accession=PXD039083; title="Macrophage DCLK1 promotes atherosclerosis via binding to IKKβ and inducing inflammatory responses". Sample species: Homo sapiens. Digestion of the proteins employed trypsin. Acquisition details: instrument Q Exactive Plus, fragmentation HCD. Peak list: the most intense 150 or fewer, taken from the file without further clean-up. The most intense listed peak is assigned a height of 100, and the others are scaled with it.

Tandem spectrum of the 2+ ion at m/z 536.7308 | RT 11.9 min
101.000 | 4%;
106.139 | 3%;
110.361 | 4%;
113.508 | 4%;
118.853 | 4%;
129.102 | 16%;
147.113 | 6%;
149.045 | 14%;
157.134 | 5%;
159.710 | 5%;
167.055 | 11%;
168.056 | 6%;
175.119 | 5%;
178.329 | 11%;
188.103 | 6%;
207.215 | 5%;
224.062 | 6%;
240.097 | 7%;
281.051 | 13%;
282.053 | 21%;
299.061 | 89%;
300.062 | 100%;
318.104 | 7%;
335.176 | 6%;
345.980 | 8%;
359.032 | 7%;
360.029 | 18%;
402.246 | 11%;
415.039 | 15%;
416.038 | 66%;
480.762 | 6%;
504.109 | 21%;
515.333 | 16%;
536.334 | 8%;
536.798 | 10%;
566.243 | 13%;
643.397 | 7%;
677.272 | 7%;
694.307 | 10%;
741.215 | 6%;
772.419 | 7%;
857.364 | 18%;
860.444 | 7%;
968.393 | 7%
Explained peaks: 147.113: y1 +K, 335.176: y3 +MG, 566.243: y5 +C(cam)A, 694.307: y6 +Q, 857.364: y7 +Y, 129.102: y1-H2O, 677.272: y6-NH3, 188.103: a2
Match: NTYQC(cam)AMGK
Assignment confidence: 90%
Mods: carbamidomethylation on C5 | Formula: C43H69N13O15S2 | Theoretical neutral mass: 1071.4478 Da | Error: -0.7 ppm | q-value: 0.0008 | Observed mass: 1071.447 Da | Order not shown by the fragments: N1-T2, C5-A6, M7-G8